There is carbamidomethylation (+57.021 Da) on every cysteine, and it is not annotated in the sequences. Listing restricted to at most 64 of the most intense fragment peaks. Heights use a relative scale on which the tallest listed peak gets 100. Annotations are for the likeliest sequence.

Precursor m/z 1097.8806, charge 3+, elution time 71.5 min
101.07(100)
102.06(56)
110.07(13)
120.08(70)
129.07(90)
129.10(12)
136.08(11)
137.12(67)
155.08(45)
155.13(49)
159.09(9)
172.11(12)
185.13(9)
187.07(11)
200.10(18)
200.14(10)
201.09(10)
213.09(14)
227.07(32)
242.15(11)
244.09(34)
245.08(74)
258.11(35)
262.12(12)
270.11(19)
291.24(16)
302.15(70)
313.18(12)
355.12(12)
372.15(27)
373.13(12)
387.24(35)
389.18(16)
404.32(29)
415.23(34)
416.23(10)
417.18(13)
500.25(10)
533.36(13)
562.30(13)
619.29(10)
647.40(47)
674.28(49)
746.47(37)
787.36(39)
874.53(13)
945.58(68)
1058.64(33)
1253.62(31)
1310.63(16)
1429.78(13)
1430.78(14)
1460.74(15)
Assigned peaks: {"155.13": "y1", "291.24": "y2", "404.32": "y3", "533.36": "y4", "647.40": "y5", "746.47": "y6", "874.53": "y7", "945.58": "y8", "1058.64": "y9", "1429.78": "y12", "129.07": "b2", "258.11": "b3", "373.13": "b4", "674.28": "b7", "787.36": "b8", "137.12": "y1-H2O", "355.12": "b4-H2O", "101.07": "a2", "155.08": "int PG", "172.11": "int AQ-CO", "185.13": "int LA", "200.10": "int AQ", "201.09": "int AE", "213.09": "int DP", "227.07": "int ED-H2O", "242.15": "int QL", "244.09": "int NE", "245.08": "int ED", "262.12": "int FN", "270.11": "int DPG", "302.15": "int PGF", "313.18": "int QLA", "372.15": "int NEQ", "415.23": "int PGFI", "417.18": "int DPGF", "562.30": "int PGFIF", "102.06": "E immonium", "120.08": "F immonium", "1430.78": "y12 M+1"}
Rank 1: GAEDPGFIFNNEQLAQMNEQLAQVNELK(+8)K(+8)
Assignment confidence: 99%
Mods: a heavy SILAC label on K28 and a heavy SILAC label on K29
Molecular formula: C130[13C]12H223N35[15N]4O48S
Precursor mass error: -0.4 ppm
Organism: Homo sapiens
Neutral mass: 3290.620 Da
Stretches of unproven order: G1-A2, P5-F7, F9-M17, N18-Q20

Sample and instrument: Species: Homo sapiens. SILAC-labelled 293T nuclear extract; pull-down with biotinylated H2A or H2AK119ub1 mononucleosomes on streptavidin beads; light and heavy eluates combined, in-gel digested; nano-LC-MS/MS on Easy nLC 1000 with Q Exactive. Sample conditions: strain: HEK293T; material: nuclear extract pull-down; extract: mononucleosome pull-down, in-gel digest; bait: H2AK119ub1 mononucleosome and unmodified H2A mononucleosome mixed. Peptides were generated by digestion with trypsin. Instrument used: Q Exactive. Fragmentation used: HCD.